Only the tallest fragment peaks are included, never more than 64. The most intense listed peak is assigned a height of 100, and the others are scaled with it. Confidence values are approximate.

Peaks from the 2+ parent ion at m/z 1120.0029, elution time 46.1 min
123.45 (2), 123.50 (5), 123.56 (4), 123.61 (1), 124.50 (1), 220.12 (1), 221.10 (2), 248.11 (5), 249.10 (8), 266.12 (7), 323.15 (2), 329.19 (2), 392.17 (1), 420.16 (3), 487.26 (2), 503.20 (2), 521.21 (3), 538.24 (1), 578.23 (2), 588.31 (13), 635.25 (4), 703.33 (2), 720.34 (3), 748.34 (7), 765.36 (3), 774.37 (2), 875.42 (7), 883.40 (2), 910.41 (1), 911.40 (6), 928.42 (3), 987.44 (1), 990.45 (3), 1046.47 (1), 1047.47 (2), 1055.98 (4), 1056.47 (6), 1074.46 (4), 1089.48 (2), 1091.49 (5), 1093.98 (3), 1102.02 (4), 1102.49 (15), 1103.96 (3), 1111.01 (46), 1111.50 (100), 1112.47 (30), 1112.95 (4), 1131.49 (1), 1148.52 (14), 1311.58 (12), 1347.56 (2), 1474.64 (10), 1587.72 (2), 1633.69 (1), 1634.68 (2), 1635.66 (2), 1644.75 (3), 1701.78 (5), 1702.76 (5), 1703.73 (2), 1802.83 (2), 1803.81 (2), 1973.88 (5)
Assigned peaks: 329.19 (y3) | 487.26 (y5) | 588.31 (y6) | 703.33 (y7) | 774.37 (y8) | 875.42 (y9) | 990.45 (y10) | 1311.58 (y13) | 1474.64 (y14) | 1587.72 (y15) | 1644.75 (y16) | 1701.78 (y17) | 1973.88 (y20) | 987.44 (y20++) | 1055.98 (y21++) | 266.12 (b2) | 323.15 (b3) | 538.24 (b5) | 765.36 (b8) | 928.42 (b9) | 1091.49 (b10) | 1148.52 (b11) | 1047.47 (y21-NH3++) | 248.11 (b2-H2O) | 249.10 (b2-NH3) | 420.16 (b4-NH3) | 521.21 (b5-NH3) | 578.23 (b6-NH3) | 635.25 (b7-NH3) | 748.34 (b8-NH3) | 910.41 (b9-H2O) | 911.40 (b9-NH3) | 1074.46 (b10-NH3) | 1131.49 (b11-NH3) | 1347.56 (b13-NH3) | 1633.69 (b16-H2O) | 1634.68 (b16-NH3)
Possible identities:
1. QHGNTGGLYYGTDTADTGTGPR, probability 99%
PTMs: none; Error: -1.1 ppm; Share of listed intensity explained: 39%; Bond coverage: 17 of 21; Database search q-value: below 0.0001

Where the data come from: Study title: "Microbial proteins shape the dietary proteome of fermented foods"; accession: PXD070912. Digestion of the proteins employed trypsin. Instrument: Orbitrap Exploris 480 (fragmentation by HCD).